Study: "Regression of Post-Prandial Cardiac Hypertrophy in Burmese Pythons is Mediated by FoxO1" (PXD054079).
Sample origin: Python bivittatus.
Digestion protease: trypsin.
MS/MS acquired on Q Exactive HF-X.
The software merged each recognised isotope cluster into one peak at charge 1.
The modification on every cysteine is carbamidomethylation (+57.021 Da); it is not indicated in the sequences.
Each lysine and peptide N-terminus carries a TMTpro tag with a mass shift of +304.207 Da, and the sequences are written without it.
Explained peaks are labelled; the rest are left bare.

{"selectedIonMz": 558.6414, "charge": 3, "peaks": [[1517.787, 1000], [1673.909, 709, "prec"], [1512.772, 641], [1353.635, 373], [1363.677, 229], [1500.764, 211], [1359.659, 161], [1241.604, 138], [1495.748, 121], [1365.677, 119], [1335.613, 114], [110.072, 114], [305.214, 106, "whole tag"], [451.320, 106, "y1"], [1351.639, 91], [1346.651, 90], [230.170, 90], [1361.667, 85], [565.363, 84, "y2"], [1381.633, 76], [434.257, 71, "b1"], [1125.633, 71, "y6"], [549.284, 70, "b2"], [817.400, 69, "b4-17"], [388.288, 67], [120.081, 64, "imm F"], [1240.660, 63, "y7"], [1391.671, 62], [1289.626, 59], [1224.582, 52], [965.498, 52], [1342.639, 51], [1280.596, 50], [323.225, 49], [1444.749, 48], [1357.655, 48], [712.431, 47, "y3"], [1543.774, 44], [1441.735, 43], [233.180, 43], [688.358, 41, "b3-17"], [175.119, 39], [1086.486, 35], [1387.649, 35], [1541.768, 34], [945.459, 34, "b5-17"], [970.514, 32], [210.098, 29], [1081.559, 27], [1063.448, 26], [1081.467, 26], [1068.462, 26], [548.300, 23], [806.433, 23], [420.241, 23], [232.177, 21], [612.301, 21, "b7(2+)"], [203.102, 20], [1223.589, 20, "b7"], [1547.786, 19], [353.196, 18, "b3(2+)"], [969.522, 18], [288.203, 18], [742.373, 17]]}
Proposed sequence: EDREQFNK (confidence 0.90)
Mods: only the fixed ones
Molecular formula: C60[13C]14H118N16[15N]4O23
Monoisotopic mass: 1672.9030 Da
Error: -0.4 ppm
Cleavages seen: 6 of 7
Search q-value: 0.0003
Precursor neutral mass: 1672.902 Da